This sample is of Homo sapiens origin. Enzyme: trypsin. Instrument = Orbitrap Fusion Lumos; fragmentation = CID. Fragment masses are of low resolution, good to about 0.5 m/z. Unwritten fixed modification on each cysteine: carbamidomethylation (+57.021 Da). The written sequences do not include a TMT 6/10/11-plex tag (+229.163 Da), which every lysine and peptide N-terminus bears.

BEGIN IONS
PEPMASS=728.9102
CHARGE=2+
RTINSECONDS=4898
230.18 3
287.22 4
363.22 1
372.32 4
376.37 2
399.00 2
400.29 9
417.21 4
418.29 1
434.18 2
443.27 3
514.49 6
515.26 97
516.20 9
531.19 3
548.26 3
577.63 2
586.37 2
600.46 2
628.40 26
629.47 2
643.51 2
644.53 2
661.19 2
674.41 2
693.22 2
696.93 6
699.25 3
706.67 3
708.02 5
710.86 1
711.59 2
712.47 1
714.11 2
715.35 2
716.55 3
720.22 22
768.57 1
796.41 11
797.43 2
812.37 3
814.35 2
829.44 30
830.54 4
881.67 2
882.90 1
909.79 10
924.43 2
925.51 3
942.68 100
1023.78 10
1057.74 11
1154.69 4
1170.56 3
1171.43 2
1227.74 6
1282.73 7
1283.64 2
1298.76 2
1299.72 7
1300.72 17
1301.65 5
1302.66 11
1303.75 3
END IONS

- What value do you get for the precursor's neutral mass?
  Applying (m/z − 1.00728) × 2 yields 1455.806 Da.

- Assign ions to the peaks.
  548.26: y4, 829.44: y7 +PAL, 942.68: y8 +L, 1057.74: y9 +D, 1170.56: y10 +L, 287.22: b1 +G, 400.29: b2 +L, 515.26: b3 +D, 628.40: b4 +L, 796.41: b6 +PA, 1023.78: b8 +LN, 1154.69: b9 +M, 1282.73: b10 +Q, 417.21: y3-17, 531.19: y4-17, 812.37: y7-17, 925.51: y8-17, 372.32: a2, 720.22: parent-18^2, 418.29: y3-17 iso1, 516.20: b3 iso1, 629.47: b4 iso1, 797.43: b6 iso1, 830.54: y7 iso1, 1171.43: y10 iso1, 1283.64: b10 iso1

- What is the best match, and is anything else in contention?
  GLDLPALNMQR
Certainty: 99%

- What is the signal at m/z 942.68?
  m/z 942.68 is assigned as y8, that is, the last 8 residues (LPALNMQR), charge 1+.

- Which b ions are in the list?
  b1, b2, b3, b4, b6, b8, b9 and b10.